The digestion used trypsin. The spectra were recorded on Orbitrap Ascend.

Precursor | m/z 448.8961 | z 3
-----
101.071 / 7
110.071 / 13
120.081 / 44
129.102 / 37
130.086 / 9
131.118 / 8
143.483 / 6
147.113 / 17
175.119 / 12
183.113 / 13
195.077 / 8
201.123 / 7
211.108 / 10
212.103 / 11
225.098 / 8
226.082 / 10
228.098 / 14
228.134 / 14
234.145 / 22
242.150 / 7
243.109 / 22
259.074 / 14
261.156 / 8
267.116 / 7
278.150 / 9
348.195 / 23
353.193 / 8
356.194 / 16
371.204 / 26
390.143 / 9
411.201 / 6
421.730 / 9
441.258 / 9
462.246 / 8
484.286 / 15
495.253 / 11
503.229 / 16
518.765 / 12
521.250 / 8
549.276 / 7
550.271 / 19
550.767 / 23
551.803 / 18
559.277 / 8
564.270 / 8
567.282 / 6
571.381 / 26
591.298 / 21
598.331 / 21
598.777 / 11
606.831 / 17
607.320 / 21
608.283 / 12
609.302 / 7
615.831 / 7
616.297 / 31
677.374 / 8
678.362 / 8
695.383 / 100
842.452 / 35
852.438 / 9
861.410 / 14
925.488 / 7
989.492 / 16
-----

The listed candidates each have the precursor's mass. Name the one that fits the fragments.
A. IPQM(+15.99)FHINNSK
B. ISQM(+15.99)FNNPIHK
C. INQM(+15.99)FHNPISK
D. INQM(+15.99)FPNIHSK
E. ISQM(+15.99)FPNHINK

Result: D, INQM(+15.99)FPNIHSK.

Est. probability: 99%
Explained peaks: {"y1": 147.11, "y2": 234.15, "y3": 371.20, "y4": 484.29, "y5": 598.33, "y6": 695.38, "y6(2+)": 348.20, "y7": 842.45, "y7(2+)": 421.73, "y8": 989.49, "y8(2+)": 495.25, "y9(2+)": 559.28, "y10(2+)": 616.30, "y10(3+)": 411.20, "b2": 228.13, "b3": 356.19, "b4": 503.23, "y1-18": 129.10, "y1-17": 130.09, "y3-18": 353.19, "y6-18": 677.37, "y6-17": 678.36, "y8-64": 925.49, "y9-18(2+)": 550.27, "y9-17(2+)": 550.77, "b2-17": 211.11, "PN internal": 212.10, "HS internal": 225.10, "NQ internal": 243.11, "NQM(+15.99) internal": 390.14, "PNIH internal": 462.25, "PNIHS internal": 549.28, "imm. Q": 101.07, "imm. H": 110.07, "imm. F": 120.08}